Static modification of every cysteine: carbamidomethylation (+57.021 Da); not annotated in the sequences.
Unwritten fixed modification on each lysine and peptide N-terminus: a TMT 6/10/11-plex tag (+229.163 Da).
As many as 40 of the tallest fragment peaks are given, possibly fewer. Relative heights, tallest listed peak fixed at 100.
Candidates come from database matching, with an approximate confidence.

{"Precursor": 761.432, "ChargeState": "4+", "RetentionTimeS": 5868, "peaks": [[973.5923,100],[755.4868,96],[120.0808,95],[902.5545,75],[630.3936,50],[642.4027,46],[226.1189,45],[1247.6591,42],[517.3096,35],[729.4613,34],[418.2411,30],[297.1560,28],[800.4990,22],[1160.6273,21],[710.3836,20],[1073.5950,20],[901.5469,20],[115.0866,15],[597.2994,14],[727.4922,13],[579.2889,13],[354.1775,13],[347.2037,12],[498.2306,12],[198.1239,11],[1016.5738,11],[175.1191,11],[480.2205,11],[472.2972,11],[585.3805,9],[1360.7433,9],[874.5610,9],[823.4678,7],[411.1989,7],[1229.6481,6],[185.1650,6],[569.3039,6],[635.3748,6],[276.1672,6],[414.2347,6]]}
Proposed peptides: {"LELGLFAPQAGGSVLISSGDTAVLVAATR": 0.99}
Chemical formula: C133[13C]4H229N34[15N]O42
Bonds covered: 20 of 28
Order not shown by the fragments: L1-E2, P8-L15
Peak annotations: immonium F (120.0808); y1 (175.1191); int. PQ-CO (198.1239); int. PQ (226.1189); y2 (276.1672); int. APQ (297.1560); y3 (347.2037); int. PQAG (354.1775); int. PQAGG (411.1989); y4 (418.2411); b2 (472.2972); int. PQAGGS (498.2306); y5 (517.3096); b3 (585.3805); y6 (630.3936); b4 (642.4027); a5 (727.4922); y7 (729.4613); b5 (755.4868); y8 (800.4990); a6 (874.5610); y9 (901.5469); b6 (902.5545); b7 (973.5923); y10 (1016.5738); y11 (1073.5950); y12 (1160.6273); y13 (1247.6591); y14 (1360.7433)

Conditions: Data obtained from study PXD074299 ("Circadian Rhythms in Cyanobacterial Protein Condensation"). Origin (species): Synechococcus elongatus PCC 7942 = FACHB-805. Sample details: strain: PCC 7942; time: dawn; extract: soluble supernatant fraction. Proteins were proteolysed with trypsin. Spectra were acquired by HCD fragmentation; the instrument was Orbitrap Fusion Lumos.